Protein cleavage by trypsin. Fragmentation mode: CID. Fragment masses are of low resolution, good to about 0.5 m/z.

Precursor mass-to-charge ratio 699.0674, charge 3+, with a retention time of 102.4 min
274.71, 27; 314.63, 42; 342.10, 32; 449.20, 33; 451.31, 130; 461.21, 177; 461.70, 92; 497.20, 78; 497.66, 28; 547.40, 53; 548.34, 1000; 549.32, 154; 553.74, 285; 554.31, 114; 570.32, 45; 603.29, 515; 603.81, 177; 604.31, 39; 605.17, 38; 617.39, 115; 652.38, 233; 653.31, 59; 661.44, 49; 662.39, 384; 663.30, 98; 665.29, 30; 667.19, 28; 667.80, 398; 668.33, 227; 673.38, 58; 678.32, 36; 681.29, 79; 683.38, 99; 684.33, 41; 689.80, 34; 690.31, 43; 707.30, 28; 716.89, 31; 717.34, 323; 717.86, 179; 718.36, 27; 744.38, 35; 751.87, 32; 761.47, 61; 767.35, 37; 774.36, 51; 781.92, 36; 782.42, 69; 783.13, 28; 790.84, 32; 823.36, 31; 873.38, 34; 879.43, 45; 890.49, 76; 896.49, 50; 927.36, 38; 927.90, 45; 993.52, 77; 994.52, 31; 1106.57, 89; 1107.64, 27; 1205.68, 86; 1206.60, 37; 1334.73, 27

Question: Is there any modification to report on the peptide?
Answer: Yes, the peptide bears a TMTpro tag on the N-terminus and a TMTpro tag on K13.

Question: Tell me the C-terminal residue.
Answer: Lysine, written K.

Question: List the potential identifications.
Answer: [TMTpro]-YALPEDLVEVNPK[TMTpro], probability 0.99

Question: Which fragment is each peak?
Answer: [(451.31, "y(1)"), (548.34, "y(2)"), (274.71, "y(2)++"), (662.39, "y(3)"), (761.47, "y(4)"), (890.49, "y(5)"), (652.38, "b(3)"), (993.52, "b(6)"), (497.20, "b(6)++"), (1106.57, "b(7)"), (553.74, "b(7)++"), (1205.68, "b(8)"), (603.29, "b(8)++"), (1334.73, "b(9)"), (667.80, "b(9)++"), (717.34, "b(10)++"), (774.36, "b(11)++"), (549.32, "y(2) 13C"), (653.31, "b(3) 13C"), (663.30, "y(3) 13C"), (994.52, "b(6) 13C"), (1107.64, "b(7) 13C"), (1206.60, "b(8) 13C")]